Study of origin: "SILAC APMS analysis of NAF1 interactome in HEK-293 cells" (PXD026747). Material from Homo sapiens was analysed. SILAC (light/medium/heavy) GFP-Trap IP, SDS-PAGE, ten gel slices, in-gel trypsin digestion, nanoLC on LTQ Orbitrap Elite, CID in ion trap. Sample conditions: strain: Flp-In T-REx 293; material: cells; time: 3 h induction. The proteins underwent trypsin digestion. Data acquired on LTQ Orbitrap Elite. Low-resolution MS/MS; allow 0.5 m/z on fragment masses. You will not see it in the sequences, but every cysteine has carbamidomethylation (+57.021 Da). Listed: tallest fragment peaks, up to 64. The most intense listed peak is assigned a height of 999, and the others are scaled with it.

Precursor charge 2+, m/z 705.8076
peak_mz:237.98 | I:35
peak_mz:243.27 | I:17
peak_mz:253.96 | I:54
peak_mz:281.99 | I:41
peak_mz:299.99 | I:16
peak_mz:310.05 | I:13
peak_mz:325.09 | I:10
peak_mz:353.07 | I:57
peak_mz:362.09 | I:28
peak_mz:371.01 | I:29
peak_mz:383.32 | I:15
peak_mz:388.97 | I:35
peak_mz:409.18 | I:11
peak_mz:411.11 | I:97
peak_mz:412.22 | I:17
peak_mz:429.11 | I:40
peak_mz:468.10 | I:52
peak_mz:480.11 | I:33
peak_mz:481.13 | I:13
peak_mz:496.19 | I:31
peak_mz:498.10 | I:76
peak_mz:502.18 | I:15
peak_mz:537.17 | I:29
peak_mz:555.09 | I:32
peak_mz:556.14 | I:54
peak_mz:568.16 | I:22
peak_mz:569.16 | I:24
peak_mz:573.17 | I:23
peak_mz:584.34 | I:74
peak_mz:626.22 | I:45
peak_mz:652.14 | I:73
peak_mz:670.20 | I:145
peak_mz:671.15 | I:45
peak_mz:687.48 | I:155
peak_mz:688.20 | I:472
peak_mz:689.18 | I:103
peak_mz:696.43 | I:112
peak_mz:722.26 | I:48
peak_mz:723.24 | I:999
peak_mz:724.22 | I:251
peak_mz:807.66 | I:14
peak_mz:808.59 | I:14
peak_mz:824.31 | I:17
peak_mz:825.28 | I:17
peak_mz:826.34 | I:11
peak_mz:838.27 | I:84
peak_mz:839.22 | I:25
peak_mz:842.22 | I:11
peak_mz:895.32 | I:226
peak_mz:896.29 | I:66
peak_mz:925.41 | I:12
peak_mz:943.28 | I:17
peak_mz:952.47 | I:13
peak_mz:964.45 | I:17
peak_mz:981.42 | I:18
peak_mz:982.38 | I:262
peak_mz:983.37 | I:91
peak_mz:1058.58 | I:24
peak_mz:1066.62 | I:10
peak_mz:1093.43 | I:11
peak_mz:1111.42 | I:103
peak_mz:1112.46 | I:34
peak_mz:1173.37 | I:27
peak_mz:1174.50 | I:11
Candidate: EGIESGDPGTDDGR[+6.0201] - 0.99
Mods: a heavy SILAC label on R14; Calculated mass: 1409.6002 Da; Mass error: +0.3 ppm; Matched intensity: 77%; Protein match: Aspartyl/asparaginyl beta-hydroxylase (ASPH, Q12797); Residues: 513-526; Species: Homo sapiens; Residues the ladder does not order: E1-I3, G13-R14
Interpreted peaks: 237.98 y2, 281.99 b3-H2O, 353.07 y3, 362.09 y7^2+, 411.11 b4-H2O, 412.22 b4-H2O M+1, 429.11 b4, 468.10 y4, 498.10 b5-H2O, 555.09 b6-H2O, 569.16 y5, 573.17 b6, 626.22 y6, 670.20 b7-H2O, 671.15 b7-H2O M+1, 688.20 b7, 689.18 b7 M+1, 723.24 y7, 724.22 y7 M+1, 838.27 y8, 839.22 y8 M+1, 895.32 y9, 896.29 y9 M+1, 943.28 b10, 982.38 y10, 983.37 y10 M+1, 1111.42 y11, 1112.46 y11 M+1, 1173.37 b12, 1174.50 b12 M+1